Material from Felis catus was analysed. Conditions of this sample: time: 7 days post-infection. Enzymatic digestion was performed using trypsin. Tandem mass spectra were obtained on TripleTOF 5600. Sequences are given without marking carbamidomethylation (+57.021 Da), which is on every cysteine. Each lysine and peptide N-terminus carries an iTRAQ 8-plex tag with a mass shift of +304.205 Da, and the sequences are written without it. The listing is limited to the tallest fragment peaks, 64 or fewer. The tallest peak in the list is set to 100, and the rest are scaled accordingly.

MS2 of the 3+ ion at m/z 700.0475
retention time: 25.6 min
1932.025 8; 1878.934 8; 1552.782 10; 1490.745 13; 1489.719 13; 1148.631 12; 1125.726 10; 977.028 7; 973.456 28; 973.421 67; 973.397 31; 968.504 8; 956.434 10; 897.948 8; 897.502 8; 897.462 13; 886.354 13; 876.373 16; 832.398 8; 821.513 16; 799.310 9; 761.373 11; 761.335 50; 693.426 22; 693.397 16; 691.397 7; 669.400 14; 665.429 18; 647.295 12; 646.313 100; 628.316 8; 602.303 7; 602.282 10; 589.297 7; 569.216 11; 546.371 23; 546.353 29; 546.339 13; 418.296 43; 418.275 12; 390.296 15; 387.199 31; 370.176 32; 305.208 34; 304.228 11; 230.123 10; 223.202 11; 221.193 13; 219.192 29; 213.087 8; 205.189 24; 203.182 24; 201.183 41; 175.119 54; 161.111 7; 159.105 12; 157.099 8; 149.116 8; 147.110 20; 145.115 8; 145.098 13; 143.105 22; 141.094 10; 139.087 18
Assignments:
y1	175.119
int. PD	213.087
y3-NH3	370.176
y3	387.199
a1	390.296
b1	418.296
b2	546.353
y5	589.297
y6-H2O	628.316
y6	646.313
a3	665.429
b6++	669.400
b3	693.426
y7	761.335
y8	876.373
y9	973.421
b4	1125.726
y11	1552.782
Match: IQFKPDDGTTPDR (confident, 99%)
Modifications: only the fixed ones; Molecular formula: C78[13C]14H148N24[15N]2O29; Calculated mass: 2097.1316 Da; Explained intensity: 45%; Backbone bonds with an ion: 10 of 12; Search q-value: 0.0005; Species: Felis catus; Observed mass: 2097.121 Da